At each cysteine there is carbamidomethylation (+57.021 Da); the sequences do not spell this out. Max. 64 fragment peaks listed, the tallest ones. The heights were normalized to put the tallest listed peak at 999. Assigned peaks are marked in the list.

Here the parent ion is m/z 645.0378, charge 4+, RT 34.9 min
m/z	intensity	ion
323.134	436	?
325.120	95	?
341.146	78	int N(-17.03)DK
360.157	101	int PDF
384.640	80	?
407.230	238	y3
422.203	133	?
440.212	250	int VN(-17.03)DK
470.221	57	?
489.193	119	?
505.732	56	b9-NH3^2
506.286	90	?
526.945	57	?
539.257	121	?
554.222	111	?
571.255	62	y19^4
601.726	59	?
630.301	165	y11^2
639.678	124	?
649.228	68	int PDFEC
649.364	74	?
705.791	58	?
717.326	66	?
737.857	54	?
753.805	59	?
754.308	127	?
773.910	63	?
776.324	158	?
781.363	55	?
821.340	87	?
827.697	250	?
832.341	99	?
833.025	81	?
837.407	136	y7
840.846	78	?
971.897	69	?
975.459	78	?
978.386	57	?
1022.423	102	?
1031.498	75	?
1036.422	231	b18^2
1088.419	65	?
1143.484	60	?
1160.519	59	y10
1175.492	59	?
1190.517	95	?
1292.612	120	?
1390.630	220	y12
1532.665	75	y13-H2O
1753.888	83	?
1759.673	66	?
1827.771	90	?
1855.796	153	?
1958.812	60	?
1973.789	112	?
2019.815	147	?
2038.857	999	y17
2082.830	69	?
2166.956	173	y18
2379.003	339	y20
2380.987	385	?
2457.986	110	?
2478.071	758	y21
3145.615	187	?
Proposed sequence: VVN(-17.03)DKPDFECMVEGHTDDVPYK, 65%
Observed mass: 2576.122 Da

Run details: The sample comes from Flavobacterium johnsoniae. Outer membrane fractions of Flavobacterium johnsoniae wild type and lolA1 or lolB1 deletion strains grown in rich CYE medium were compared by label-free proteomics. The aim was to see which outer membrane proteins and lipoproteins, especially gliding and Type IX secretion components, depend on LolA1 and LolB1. Protease used: trypsin. For these measurements the instrument was timsTOF Pro.